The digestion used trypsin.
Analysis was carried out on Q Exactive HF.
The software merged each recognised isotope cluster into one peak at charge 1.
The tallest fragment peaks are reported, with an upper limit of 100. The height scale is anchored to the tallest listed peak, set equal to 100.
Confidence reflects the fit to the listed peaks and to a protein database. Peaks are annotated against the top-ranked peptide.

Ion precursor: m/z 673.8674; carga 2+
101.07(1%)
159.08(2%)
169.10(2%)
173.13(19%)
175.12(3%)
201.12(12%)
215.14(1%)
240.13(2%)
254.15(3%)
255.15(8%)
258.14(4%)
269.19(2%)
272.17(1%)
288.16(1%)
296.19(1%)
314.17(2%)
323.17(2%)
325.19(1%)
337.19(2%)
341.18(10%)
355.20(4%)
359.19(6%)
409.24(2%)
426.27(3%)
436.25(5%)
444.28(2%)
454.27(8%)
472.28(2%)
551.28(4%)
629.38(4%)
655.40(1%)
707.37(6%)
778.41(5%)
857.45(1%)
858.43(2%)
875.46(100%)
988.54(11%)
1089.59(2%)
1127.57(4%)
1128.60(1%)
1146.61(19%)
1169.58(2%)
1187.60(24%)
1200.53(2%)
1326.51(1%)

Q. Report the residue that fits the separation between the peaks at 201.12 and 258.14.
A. A difference of 57.02 is observed; it matches glycine (G), residue mass 57.02.

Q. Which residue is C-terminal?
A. Arginine, symbol R.

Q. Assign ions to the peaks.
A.
- 175.12: y1
- 551.28: y5
- 707.37: y7
- 778.41: y8
- 875.46: y9
- 988.54: y10
- 1089.59: y11
- 1146.61: y12
- 201.12: b2
- 258.14: b3
- 359.19: b4
- 472.28: b5
- 857.45: y9-H2O
- 858.43: y9-NH3
- 1128.60: y12-H2O
- 240.13: b3-H2O
- 341.18: b4-H2O
- 454.27: b5-H2O
- 173.13: a2
- 444.28: a5
- 159.08: internal-GT
- 169.10: internal-PA
- 215.14: internal-TL
- 288.16: internal-VTS
- 325.19: internal-PAGV

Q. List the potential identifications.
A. TVGTLPAGVTSTSR
Estimated confidence: secure, 99%

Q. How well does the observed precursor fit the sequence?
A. The m/z calculates to 673.8673, so the error is +0.1 ppm.

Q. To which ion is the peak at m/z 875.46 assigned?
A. At m/z 875.46: y9, corresponding to the last 9 residues (PAGVTSTSR), charge 1+.

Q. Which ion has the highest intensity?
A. m/z 875.46 is due to y9, that is, the last 9 residues (PAGVTSTSR), charge 1+.

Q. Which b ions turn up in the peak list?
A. b2, b3, b4 and b5.